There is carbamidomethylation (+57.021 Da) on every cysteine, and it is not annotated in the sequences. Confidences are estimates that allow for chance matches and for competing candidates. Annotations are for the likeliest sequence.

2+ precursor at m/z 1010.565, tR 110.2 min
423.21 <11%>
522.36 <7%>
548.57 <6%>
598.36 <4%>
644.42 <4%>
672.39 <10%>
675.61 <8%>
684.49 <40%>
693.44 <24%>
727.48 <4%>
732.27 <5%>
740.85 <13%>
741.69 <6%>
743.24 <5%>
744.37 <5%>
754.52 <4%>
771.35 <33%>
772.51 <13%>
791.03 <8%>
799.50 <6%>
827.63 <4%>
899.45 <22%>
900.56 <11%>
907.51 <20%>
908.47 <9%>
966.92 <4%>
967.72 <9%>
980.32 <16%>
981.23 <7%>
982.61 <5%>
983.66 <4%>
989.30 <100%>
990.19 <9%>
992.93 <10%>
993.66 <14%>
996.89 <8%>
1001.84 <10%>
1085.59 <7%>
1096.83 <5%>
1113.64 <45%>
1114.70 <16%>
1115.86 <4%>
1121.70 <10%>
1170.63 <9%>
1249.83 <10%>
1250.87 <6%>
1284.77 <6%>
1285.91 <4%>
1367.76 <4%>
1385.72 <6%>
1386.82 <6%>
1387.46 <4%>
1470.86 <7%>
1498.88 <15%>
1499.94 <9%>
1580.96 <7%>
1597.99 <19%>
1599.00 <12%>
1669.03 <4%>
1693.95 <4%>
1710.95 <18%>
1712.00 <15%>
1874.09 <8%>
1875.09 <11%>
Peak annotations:
m/z 423.21: y3
m/z 522.36: y4
m/z 907.51: y8
m/z 1121.70: y10
m/z 1249.83: y11
m/z 672.39: b6
m/z 771.35: b7
m/z 899.45: b8
m/z 1113.64: b10
m/z 1170.63: b11
m/z 1284.77: b12
m/z 1385.72: b13
m/z 693.44: b13 2+
m/z 1498.88: b14
m/z 1597.99: b15
m/z 799.50: b15 2+
m/z 1710.95: b16
m/z 1874.09: b17
m/z 754.52: b7-NH3
m/z 982.61: b9-H2O
m/z 1367.76: b13-H2O
m/z 684.49: b13-H2O 2+
m/z 1580.96: b15-NH3
m/z 1693.95: b16-NH3
m/z 644.42: a6
m/z 1085.59: a10
m/z 1470.86: a14
m/z 1001.84: precursor-H2O 2+
m/z 772.51: b7 13C
m/z 900.56: b8 13C
m/z 908.47: y8 13C
m/z 1114.70: b10 13C
m/z 1250.87: y11 13C
m/z 1285.91: b12 13C
m/z 1386.82: b13 13C
m/z 1499.94: b14 13C
m/z 1599.00: b15 13C
m/z 1712.00: b16 13C
m/z 1875.09: b17 13C
Peptide call: [+43.0058]-GSRSQLVQTIGNTIVLYK (prob. 0.60)

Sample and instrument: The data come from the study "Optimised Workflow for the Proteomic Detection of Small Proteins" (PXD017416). Source organism: Bacillus subtilis subsp. subtilis str. 168. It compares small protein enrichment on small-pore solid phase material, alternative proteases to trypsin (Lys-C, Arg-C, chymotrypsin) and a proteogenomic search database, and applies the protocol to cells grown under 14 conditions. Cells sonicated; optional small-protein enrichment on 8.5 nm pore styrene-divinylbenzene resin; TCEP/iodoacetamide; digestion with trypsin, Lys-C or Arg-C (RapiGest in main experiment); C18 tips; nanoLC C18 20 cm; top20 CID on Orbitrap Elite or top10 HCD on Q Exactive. Conditions of this sample: strain: 168 trp+; material: cells; extract: Lys-C digest; method: LTQ Orbitrap Elite, CID. The protease used was trypsin. Tandem mass spectra were obtained by CID. Fragments were measured at unit resolution, so match them within 0.5 m/z.